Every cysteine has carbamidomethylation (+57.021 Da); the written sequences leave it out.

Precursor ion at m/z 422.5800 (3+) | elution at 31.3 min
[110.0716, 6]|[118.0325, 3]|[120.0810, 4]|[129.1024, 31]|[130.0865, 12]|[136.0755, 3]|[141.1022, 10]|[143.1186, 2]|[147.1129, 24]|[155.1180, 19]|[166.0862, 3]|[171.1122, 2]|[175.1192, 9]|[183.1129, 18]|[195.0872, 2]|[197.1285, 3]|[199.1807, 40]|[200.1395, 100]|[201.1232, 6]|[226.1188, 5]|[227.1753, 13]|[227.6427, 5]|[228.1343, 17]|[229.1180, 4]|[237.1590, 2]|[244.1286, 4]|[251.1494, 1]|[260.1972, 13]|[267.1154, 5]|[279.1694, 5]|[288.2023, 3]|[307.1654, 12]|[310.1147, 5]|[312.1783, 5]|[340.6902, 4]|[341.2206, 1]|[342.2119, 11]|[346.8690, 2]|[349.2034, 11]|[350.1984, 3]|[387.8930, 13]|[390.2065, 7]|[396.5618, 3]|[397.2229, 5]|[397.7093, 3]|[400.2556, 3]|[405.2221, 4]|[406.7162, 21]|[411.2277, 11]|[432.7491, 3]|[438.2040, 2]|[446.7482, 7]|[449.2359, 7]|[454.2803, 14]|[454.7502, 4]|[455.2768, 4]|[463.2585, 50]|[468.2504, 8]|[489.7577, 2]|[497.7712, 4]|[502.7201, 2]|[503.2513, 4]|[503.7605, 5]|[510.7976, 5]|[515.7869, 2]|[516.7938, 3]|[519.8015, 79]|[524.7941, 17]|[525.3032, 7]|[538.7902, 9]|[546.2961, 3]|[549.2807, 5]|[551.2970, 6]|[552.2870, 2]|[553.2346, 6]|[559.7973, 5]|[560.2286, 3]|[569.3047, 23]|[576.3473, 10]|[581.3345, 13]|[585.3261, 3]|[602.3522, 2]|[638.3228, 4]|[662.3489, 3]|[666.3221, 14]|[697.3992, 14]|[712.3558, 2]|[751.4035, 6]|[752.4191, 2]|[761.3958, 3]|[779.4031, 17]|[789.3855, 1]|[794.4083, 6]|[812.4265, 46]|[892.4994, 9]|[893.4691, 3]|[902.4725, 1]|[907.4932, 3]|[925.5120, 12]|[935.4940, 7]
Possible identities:
1. NILLDKDGHIK, high
Chemical formula: C56H96N16O17
Monoisotopic mass: 1264.7139 Da
Precursor error: +3.3 ppm
Intensity explained: 61%
Backbone bonds with an ion: 9 of 10
Organism: Homo sapiens
Assignments: 110.0716 [immonium H], 129.1024 [y1-H2O+], 130.0865 [y1-NH3+], 147.1129 [y1+], 195.0872 [internal GH], 199.1807 [internal IL-CO], 200.1395 [a2+], 201.1232 [internal LD-CO], 227.1753 [internal IL], 227.6427 [y4++], 228.1343 [b2+], 229.1180 [internal LD], 244.1286 [internal DK], 251.1494 [internal HI], 260.1972 [y2+], 310.1147 [internal DGH], 340.6902 [y6-NH3++], 341.2206 [b3+], 346.8690 [y9+++], 349.2034 [y6++], 397.7093 [y7-H2O++], 406.7162 [y7++], 454.2803 [y4+], 454.7502 [y8-NH3++], 463.2585 [y8++], 510.7976 [y9-H2O++], 519.8015 [y9++], 551.2970 [y5-H2O+], 569.3047 [y5+], 576.3473 [y10++], 697.3992 [y6+], 812.4265 [y7+], 907.4932 [y8-H2O+], 925.5120 [y8+]

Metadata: The sample is from Homo sapiens. Ions fragmented via HCD.